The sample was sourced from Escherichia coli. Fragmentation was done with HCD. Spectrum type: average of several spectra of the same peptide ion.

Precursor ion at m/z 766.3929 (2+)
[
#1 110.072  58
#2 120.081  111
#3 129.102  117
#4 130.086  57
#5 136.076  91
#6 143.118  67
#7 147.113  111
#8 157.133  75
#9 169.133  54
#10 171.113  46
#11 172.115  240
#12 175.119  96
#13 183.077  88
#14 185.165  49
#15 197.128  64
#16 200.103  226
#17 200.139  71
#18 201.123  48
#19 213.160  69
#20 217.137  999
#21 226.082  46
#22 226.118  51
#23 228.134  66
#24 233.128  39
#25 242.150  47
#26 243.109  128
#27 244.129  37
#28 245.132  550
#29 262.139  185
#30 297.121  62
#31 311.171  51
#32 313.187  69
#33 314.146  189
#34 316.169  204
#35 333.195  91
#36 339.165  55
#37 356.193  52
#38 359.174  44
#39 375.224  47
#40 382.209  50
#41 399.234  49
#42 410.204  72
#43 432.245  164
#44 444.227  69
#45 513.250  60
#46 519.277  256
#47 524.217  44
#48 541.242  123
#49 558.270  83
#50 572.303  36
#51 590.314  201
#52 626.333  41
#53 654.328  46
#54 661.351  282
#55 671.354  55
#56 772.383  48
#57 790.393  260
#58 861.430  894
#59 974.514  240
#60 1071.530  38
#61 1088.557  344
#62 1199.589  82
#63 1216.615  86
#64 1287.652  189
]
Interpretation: MLAQNIAEAASGIDK
Confidence in the match: 99%
Chemical formula: C64H110N18O23S
Theoretical neutral mass: 1530.7712 Da
Share of listed intensity explained: 78%
Taxon: Escherichia coli
Order not shown by the fragments: M1-L2
Peak assignments: 129.102 [y1-H2O], 130.086 [y1-NH3], 143.118 [int(GI-CO)], 147.113 [y1], 171.113 [int(GI)], 200.103 [int(AQ)], 200.139 [int(NI-CO)], 217.137 [a2], 228.134 [int(NI)], 243.109 [int(QN)], 244.129 [y2-H2O], 245.132 [b2], 262.139 [y2], 313.187 [int(LAQ)], 314.146 [int(AQN)], 316.169 [b3], 356.193 [int(QNI)], 375.224 [y3], 432.245 [y4], 444.227 [b4], 519.277 [y5], 541.242 [b5-NH3], 558.270 [b5], 572.303 [y6-H2O], 590.314 [y6], 654.328 [b6-NH3], 661.351 [y7], 671.354 [b6], 772.383 [y8-H2O], 790.393 [y8], 861.430 [y9], 974.514 [y10], 1071.530 [y11-NH3], 1088.557 [y11], 1199.589 [y12-NH3], 1216.615 [y12], 1287.652 [y13]